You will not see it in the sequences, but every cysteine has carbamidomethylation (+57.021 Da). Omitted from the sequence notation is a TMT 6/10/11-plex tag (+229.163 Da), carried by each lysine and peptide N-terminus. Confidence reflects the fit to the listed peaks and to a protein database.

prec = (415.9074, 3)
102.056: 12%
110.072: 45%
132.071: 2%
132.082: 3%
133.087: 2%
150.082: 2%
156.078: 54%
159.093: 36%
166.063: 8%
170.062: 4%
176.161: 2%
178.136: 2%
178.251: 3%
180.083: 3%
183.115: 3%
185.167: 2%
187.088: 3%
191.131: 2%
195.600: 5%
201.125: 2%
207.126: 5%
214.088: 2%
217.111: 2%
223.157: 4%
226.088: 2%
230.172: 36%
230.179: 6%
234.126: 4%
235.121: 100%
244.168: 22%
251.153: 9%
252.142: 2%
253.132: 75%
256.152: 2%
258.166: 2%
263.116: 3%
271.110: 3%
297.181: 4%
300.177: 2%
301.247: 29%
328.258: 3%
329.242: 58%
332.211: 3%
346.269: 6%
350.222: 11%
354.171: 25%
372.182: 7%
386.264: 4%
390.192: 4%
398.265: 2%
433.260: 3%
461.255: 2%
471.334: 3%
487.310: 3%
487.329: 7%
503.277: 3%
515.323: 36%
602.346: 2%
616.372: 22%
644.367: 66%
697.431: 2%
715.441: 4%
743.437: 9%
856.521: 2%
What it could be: {"VWEVLHPH": "99%"}
Error: +10.8 ppm | Share of listed intensity explained: 80% | Bonds covered: 7 of 7 | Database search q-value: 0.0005 | Organism: Desulfitobacterium hafniense | Neutral mass: 1244.700 Da | Cleavage: one end was not made by the enzyme | Order not shown by the fragments: none
Matched peaks: 102.056 is imm(E), 110.072 is imm(H), 156.078 is y1, 159.093 is imm(W), 195.600 is y3^2+, 223.157 is internal LH-CO, 230.172 is tag ion, 235.121 is y2-H2O, 251.153 is internal LH, 252.142 is y4^2+, 253.132 is y2, 301.247 is a1, 329.242 is b1, 350.222 is internal VLH, 372.182 is y3-H2O, 390.192 is y3, 487.329 is a2, 503.277 is y4, 515.323 is b2, 602.346 is y5, 616.372 is a3, 644.367 is b3, 715.441 is a4, 743.437 is b4, 856.521 is b5

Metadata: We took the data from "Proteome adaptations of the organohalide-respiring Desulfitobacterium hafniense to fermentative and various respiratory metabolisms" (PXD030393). Taxonomy: Desulfitobacterium hafniense DCB-2. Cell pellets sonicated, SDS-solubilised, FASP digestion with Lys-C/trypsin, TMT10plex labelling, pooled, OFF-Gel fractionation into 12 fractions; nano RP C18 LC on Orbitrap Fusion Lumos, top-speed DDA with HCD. Sample conditions: strain: DCB-2; material: cells; extract: OFF-Gel peptide fraction; fraction: 08. For digestion, trypsin was used. Instrument: Orbitrap Fusion Lumos (fragmentation by HCD).